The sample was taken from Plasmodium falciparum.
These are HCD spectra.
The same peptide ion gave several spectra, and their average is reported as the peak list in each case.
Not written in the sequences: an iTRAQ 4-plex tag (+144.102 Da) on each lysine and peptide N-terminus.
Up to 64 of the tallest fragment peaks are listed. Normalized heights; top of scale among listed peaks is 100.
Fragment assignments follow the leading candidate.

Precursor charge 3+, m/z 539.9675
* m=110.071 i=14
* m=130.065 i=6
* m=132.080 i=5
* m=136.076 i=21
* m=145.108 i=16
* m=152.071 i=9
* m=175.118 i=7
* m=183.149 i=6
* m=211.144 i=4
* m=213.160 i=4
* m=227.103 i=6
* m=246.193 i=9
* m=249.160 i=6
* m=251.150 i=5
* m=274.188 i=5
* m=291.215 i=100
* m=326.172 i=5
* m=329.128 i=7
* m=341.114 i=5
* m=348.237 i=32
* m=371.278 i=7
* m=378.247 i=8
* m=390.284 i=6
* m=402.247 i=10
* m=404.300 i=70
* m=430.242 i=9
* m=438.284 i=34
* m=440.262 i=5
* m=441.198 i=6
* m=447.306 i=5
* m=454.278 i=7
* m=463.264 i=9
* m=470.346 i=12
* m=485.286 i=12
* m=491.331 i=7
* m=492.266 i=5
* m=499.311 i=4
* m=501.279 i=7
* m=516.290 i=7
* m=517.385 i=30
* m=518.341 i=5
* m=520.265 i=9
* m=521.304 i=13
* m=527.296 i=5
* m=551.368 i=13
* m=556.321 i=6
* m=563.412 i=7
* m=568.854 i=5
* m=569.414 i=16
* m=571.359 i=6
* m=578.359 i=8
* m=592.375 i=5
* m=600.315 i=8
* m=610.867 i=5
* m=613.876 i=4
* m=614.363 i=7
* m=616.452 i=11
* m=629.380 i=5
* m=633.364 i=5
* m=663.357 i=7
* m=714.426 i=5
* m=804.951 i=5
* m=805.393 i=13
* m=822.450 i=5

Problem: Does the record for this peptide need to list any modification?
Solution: No, there is none to report.

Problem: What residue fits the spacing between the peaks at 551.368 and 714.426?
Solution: With a residue mass of 163.063, tyrosine (Y) matches the gap of 163.058.

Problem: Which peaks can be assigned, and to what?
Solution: 136.076 imm Y, 145.108 intact tag, 274.188 y1-NH3, 291.215 y1, 438.284 y2, 492.266 a3, 520.265 b3, 551.368 y3, 714.426 y4, 805.393 b6

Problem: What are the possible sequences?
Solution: NNFLGDVYIFK - very strong, 99%

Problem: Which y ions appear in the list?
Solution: y1, y2, y3 and y4.

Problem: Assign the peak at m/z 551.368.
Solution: The identity of the m/z 551.368 peak is y3: the last 3 residues (IFK), charge 1+.

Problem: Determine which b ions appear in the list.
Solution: b3 and b6.